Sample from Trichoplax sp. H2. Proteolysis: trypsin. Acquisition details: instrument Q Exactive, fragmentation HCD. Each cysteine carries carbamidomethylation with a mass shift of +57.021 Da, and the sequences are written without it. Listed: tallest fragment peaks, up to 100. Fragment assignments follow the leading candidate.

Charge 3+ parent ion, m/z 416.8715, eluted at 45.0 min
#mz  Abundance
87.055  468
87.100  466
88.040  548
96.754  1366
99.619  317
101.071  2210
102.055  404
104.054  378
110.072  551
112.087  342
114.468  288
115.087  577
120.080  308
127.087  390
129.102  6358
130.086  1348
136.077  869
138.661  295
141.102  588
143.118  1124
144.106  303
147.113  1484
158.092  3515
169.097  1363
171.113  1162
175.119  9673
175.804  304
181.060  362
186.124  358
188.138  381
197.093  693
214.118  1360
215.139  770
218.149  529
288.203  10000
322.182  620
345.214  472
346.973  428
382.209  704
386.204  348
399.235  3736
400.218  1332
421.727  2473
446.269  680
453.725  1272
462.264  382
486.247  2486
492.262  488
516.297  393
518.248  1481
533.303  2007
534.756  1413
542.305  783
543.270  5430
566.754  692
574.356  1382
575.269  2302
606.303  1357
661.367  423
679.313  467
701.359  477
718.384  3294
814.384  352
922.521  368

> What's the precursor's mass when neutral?
Applying (m/z − 1.00728) × 3 yields 1247.593 Da.

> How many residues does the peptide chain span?
Residues: 10.

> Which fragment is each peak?
ion	m/z
y1	175.119
y9-CH4SO²⁺	543.270
y1-NH3	158.092
y8-CH4SO²⁺	486.247
y7-CH4SO²⁺	421.727
y9²⁺	575.269
y8²⁺	518.248
b2	214.118
y7²⁺	453.725
b2-NH3	197.093
y9-NH3²⁺	566.754
immonium D	88.040
immonium N	87.055
y5	679.313
immonium E	102.055
immonium M	104.054
a2	186.124
immonium R-NH3	112.087

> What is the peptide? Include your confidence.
{"VNEARDELM(ox)R": "99%"}
Looks chimeric with: IGQSGTIR (2+), giving b2 171.113, y2 288.203, b4 386.204, y4 446.269, y5 533.303, y6 661.367, y7 718.384